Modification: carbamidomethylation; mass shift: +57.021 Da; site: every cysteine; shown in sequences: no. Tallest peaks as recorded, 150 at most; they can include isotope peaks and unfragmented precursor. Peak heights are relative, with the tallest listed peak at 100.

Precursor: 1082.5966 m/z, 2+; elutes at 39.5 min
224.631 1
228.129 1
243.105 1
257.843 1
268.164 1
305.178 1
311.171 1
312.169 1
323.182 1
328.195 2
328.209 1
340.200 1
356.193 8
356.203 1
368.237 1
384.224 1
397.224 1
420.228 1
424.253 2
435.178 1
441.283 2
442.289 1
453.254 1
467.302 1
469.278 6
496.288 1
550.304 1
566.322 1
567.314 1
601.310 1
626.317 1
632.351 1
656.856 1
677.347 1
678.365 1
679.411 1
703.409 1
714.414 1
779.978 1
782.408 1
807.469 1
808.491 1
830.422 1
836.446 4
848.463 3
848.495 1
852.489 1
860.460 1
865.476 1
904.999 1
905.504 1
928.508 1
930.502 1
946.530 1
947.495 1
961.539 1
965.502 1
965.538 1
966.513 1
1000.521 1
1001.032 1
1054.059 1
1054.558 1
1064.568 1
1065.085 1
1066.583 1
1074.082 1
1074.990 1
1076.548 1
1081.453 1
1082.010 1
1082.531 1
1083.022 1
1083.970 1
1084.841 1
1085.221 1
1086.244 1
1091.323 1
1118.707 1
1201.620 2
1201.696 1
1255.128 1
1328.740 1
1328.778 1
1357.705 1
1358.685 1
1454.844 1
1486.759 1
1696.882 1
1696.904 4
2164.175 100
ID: GANLIPLQGVHVEPIGTYSAK
How sure: 0.90
Molecular formula: C98H158N26O29
Theoretical neutral mass: 2163.1688 Da
Share of listed intensity explained: 80%
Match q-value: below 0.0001
Species: Caulobacter vibrioides
Observed mass: 2163.179 Da
Ion assignments:
b3: 243.105
y3: 305.178
a4: 328.195
b4: 356.193
a5: 441.283
a5 M+1: 442.289
b5: 469.278
b6: 566.322
y11(2+): 601.310
y6: 626.317
b7: 679.411
b8: 807.469
y8: 836.446
y16(2+): 848.463
y17(2+): 904.999
y17(2+) M+1: 905.504
b18(2+): 930.502
b10-NH3: 946.530
y9-H2O: 947.495
y18(2+): 961.539
y9: 965.502
y9 M+1: 966.513
b20-H2O(2+): 1000.521
y10: 1064.568
prec-NH3(2+): 1074.082
y11: 1201.620
b13: 1328.740
y13: 1357.705
prec: 2164.175

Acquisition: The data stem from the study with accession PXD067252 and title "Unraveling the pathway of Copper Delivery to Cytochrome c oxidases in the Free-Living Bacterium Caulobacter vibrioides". The sample was sourced from Caulobacter vibrioides NA1000. Conditions of this sample: strain: NA1000; material: whole cells. The peptides come from proteins digested with trypsin. Data were collected on timsTOF Pro.